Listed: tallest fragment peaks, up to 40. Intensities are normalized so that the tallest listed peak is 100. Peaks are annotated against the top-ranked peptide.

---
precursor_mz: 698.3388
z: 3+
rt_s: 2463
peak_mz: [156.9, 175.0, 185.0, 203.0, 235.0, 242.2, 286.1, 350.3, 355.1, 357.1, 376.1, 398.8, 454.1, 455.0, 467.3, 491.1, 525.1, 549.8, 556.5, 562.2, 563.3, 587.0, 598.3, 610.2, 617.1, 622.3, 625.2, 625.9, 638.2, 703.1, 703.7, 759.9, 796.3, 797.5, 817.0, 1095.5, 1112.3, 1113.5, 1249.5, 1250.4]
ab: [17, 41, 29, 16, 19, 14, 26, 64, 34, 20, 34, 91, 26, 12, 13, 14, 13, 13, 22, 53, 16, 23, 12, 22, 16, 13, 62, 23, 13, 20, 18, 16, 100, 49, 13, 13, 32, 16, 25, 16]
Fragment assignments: 175.0 y1 | 376.1 y3 | 491.1 y4 | 562.2 y5 | 350.3 y6++ | 796.3 y7 | 398.8 y7++ | 1112.3 y11 | 1249.5 y12 | 625.2 y12++ | 703.1 y14++ | 759.9 y15++ | 203.0 b2 | 185.0 b2-H2O | 286.1 b3-H2O | 357.1 b4-H2O | 797.5 y7 isotope | 1113.5 y11 isotope | 1250.4 y12 isotope
Likeliest peptide: TTTASLIGVHGSGDPHADNSR
Certainty: 99%
Lower-ranked matches: -
Molecular formula: C85H137N29O33
Intensity explained: 66%
Bond coverage: 11 of 20

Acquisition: The sample originates from Arabidopsis thaliana. Experimental condition: material: inflorescence. Proteins were cut into peptides with trypsin. Acquisition: HCD on Orbitrap Fusion. Fragment tolerance: 0.5 m/z.